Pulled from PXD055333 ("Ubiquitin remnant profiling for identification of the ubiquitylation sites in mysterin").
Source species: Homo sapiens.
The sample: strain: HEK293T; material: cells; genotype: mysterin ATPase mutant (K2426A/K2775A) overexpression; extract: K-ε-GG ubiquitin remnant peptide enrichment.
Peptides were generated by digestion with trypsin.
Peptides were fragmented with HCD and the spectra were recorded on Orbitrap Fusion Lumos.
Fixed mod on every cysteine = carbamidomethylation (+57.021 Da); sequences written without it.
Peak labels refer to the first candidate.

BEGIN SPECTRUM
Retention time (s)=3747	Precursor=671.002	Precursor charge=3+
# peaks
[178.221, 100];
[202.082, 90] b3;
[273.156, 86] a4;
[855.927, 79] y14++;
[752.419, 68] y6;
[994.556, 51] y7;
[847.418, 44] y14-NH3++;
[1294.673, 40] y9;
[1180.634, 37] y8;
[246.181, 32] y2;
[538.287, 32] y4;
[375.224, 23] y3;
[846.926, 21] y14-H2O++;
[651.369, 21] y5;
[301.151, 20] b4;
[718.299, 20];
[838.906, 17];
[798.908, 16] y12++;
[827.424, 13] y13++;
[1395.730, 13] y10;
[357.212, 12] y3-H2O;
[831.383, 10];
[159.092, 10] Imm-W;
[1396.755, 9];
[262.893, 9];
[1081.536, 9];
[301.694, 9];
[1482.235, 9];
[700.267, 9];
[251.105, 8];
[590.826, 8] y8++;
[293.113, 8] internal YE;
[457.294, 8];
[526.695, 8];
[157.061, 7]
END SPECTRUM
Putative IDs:
#1 SGGVGGSNTNWK[GG]TLYEVK (99%)
PTMs: a diglycine remnant of ubiquitin on K12
Molecular formula: C87H135N25O30
Calculated mass: 2009.9807 Da
Share of listed intensity explained: 76%
Bond coverage: 13 of 17
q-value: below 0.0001
Source protein: Replication protein A 70 kDa DNA-binding subunit (RPA1, P27694)
Location: 432-449
Species: Homo sapiens
Residues the ladder does not order: S1-G3, S7-N8, V17-K18